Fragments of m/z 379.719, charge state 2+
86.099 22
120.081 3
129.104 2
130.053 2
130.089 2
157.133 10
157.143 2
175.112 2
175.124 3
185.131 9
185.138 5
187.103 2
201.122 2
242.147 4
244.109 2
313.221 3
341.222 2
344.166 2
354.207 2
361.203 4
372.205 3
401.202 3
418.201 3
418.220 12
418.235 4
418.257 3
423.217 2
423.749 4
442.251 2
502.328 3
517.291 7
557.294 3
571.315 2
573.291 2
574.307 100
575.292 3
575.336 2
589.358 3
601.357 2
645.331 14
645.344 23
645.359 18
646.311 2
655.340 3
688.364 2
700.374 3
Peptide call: LAGVGWR (99%)
Mods: none | Molecular formula: C35H55N11O8 | Monoisotopic mass: 757.4235 Da | Share of listed intensity explained: 57% | Bonds covered: 5 of 6 | From protein: COMM domain-containing protein 4 (COMMD4, Q9H0A8) | Protein positions: 131-137 | Species: Homo sapiens | Neutral mass: 757.423 Da | Residues whose order the peaks leave open: W6-R7
Peak identities:
m/z 574.307: y5
m/z 645.344: y6
m/z 418.220: y3
m/z 157.133: a2
m/z 185.131: b2
m/z 517.291: y4
m/z 242.147: b3
m/z 361.203: y2
m/z 557.294: y5-NH3
m/z 341.222: b4
m/z 244.109: int(GW)
m/z 344.166: y2-NH3

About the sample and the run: Biological source: Homo sapiens. Peptides were generated by digestion with trypsin. Instrument used: TripleTOF 5600.